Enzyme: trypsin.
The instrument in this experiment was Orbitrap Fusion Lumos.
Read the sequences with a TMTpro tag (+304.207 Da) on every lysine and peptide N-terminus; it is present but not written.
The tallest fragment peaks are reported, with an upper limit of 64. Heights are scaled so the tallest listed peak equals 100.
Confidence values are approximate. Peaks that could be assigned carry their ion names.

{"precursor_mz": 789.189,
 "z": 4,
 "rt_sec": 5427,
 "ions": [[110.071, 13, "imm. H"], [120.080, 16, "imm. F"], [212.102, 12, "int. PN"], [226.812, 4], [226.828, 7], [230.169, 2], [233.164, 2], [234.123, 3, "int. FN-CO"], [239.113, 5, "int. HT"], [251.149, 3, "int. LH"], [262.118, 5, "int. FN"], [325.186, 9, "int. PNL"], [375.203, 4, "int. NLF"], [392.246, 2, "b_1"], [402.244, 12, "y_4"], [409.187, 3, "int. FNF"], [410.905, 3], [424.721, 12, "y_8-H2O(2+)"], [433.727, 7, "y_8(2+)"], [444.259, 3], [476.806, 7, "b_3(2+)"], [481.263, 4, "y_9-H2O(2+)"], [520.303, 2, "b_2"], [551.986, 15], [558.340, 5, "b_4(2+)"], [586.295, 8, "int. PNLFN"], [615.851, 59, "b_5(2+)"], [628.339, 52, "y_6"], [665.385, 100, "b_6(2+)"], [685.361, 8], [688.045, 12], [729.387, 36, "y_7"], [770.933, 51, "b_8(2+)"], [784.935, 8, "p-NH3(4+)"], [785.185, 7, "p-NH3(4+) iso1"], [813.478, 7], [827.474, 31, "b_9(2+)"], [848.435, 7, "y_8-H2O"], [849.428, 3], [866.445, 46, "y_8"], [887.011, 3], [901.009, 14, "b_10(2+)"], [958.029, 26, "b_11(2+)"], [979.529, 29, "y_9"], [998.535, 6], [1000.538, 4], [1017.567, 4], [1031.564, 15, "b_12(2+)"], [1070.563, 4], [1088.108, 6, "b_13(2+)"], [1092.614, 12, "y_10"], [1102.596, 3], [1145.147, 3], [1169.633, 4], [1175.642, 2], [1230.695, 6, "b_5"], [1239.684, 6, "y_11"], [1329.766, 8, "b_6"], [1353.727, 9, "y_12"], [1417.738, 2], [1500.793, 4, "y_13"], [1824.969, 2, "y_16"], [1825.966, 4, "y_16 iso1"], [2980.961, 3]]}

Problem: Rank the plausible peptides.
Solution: SQKYDVPNLFNFLLHTPEGGLR - 99%

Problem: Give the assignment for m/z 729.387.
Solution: m/z 729.387 corresponds to y_7, i.e. the last 7 residues (TPEGGLR), charge 1+.

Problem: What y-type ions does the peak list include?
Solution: y4, y6, y7, y8, y9, y10, y11, y12, y13 and y16.

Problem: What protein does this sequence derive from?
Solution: Uncharacterized protein (Bd0644, Q6MQ41), residues 47 to 68.